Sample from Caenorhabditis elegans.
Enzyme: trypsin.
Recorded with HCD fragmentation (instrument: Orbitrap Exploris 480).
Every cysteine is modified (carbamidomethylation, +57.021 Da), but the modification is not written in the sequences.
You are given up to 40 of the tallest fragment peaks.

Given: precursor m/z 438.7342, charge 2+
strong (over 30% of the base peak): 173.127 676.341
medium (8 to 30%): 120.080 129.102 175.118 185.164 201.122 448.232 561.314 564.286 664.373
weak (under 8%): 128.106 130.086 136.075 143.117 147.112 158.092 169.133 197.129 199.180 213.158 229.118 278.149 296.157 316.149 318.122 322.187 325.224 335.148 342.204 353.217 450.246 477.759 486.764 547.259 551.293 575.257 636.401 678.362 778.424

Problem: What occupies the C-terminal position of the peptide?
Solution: Arginine, symbol R.

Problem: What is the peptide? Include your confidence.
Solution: SIDLLCR (near certain)

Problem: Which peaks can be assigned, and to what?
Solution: 175.118 -> y(1), 335.148 -> y(2), 448.232 -> y(3), 561.314 -> y(4), 676.341 -> y(5), 201.122 -> b(2), 316.149 -> b(3), 158.092 -> y(1)-NH3, 318.122 -> y(2)-NH3, 173.127 -> a(2), 229.118 -> internal ID

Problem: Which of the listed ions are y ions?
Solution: y1, y2, y3, y4 and y5.

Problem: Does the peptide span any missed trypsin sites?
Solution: No missed sites.

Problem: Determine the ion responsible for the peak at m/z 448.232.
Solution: m/z: 448.232 | Ion: y(3) | Description: the last 3 residues (LCR), charge 1+